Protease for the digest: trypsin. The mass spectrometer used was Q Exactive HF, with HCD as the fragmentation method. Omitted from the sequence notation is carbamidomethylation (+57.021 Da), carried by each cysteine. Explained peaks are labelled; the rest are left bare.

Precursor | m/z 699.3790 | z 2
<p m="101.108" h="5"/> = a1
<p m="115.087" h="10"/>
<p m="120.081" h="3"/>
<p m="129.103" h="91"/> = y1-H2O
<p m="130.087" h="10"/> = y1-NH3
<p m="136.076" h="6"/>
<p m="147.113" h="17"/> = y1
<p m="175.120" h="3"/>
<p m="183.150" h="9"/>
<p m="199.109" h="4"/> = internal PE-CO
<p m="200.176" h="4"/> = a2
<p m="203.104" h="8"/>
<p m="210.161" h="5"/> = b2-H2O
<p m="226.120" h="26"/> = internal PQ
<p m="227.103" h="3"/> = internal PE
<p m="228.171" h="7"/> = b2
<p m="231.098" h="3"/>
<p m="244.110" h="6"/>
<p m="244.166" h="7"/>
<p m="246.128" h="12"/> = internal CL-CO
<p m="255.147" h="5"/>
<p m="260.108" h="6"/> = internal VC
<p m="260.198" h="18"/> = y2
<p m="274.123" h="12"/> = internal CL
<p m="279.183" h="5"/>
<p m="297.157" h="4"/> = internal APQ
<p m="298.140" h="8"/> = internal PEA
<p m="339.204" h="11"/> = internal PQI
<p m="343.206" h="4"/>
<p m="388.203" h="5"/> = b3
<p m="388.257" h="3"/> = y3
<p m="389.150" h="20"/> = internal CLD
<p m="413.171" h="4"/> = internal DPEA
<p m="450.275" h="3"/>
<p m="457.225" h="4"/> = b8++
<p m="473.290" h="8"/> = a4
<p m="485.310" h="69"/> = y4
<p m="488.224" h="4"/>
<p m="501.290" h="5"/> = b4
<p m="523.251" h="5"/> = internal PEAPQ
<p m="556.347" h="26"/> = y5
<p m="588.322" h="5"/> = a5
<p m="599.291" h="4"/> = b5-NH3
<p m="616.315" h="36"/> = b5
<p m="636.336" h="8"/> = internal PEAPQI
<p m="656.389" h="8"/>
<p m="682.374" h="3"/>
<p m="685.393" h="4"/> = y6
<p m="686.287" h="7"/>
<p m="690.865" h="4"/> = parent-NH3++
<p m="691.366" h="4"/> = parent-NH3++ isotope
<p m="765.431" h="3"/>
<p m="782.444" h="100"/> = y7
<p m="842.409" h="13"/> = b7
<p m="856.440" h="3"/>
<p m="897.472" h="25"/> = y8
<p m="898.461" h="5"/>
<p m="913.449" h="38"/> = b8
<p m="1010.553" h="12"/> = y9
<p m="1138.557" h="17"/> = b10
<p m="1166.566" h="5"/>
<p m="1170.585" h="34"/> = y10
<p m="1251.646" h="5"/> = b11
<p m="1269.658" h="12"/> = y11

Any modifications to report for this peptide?
None.

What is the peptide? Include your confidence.
KVCLDPEAPQIK (99%)

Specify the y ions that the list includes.
y1, y2, y3, y4, y5, y6, y7, y8, y9, y10 and y11.